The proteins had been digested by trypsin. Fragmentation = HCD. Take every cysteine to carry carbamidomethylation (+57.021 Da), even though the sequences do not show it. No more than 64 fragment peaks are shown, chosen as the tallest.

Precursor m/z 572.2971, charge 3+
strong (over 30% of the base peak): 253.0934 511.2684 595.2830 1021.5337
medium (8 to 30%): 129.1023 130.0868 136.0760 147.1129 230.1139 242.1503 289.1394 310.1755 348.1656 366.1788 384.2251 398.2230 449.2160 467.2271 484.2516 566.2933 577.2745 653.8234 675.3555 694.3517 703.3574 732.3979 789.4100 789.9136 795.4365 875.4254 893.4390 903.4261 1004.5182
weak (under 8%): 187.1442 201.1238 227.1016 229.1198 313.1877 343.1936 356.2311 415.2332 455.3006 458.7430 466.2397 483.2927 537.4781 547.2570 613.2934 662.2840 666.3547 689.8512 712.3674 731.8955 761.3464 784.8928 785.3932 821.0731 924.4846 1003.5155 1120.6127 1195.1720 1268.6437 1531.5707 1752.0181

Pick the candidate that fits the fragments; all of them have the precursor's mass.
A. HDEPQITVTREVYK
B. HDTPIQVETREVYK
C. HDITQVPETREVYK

HDITQVPETREVYK (C).

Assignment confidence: confident, 99%
Marked peaks: y1-H2O (129.1023); y1-NH3 (130.0868); imm Y (136.0760); y1 (147.1129); internal DI-CO (201.1238); internal PE (227.1016); internal DI (229.1198); internal TQ (230.1139); b2 (253.0934); b5-H2O²⁺ (289.1394); y2 (310.1755); b3-H2O (348.1656); b3 (366.1788); y6²⁺ (398.2230); b4-H2O (449.2160); b4 (467.2271); internal PETR (484.2516); y8²⁺ (511.2684); prec-H2O³⁺ (566.2933); b5-H2O (577.2745); b5 (595.2830); internal PETRE (613.2934); b11²⁺ (653.8234); y11-H2O²⁺ (666.3547); y11²⁺ (675.3555); b6 (694.3517); b12²⁺ (703.3574); internal PETREV (712.3674); y12²⁺ (731.8955); b13²⁺ (784.8928); b13²⁺ isotope (785.3932); y13²⁺ (789.4100); y13²⁺ isotope (789.9136); y6 (795.4365); b8-NH3 (903.4261); y7 (924.4846); y8-H2O (1003.5155); y8-NH3 (1004.5182); y8 (1021.5337); y9 (1120.6127)